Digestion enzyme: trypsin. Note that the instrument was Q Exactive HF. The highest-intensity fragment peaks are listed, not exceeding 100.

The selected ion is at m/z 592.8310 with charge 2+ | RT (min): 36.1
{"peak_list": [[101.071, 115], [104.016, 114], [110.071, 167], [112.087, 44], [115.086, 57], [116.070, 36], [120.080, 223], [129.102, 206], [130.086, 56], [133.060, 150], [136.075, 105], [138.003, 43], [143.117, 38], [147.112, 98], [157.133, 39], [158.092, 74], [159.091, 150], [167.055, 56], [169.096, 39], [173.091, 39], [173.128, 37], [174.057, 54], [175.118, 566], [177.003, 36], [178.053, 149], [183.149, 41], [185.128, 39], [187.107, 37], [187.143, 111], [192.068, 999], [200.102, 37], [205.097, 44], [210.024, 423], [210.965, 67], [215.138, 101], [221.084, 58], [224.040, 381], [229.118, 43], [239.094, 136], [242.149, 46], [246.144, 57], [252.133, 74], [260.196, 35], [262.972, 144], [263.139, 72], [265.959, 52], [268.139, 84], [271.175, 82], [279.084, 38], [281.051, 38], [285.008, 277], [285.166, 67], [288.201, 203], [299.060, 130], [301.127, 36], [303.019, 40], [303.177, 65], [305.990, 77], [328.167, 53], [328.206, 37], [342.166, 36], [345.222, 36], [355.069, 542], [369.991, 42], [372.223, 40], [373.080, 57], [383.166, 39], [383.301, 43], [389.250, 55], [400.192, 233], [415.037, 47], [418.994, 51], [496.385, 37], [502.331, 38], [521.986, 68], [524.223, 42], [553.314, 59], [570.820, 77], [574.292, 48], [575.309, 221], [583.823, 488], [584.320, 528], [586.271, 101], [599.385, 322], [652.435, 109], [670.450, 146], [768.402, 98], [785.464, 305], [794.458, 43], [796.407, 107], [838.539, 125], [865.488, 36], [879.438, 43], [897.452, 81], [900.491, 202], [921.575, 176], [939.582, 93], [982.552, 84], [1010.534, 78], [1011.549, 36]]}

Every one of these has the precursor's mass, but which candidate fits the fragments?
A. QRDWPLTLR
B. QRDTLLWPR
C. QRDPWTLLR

Which one? A, QRDWPLTLR.

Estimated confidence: near certain, 99%
Ion assignments: y1 = 175.118; y2 = 288.201; y3 = 389.250; y4 = 502.331; y5 = 599.385; y6 = 785.464; y7 = 900.491; b2 = 285.166; b3 = 400.192; b4 = 586.271; b5++ = 342.166; b6 = 796.407; b7 = 897.452; b8 = 1010.534; y1-NH3 = 158.092; y2-NH3 = 271.175; y3-NH3 = 372.223; b2-NH3 = 268.139; b3-NH3 = 383.166; b7-H2O = 879.438; a1 = 101.071; prec-H2O++ = 583.823; prec-NH3++ = 584.320; immonium R-NH3 = 112.087; immonium W = 159.091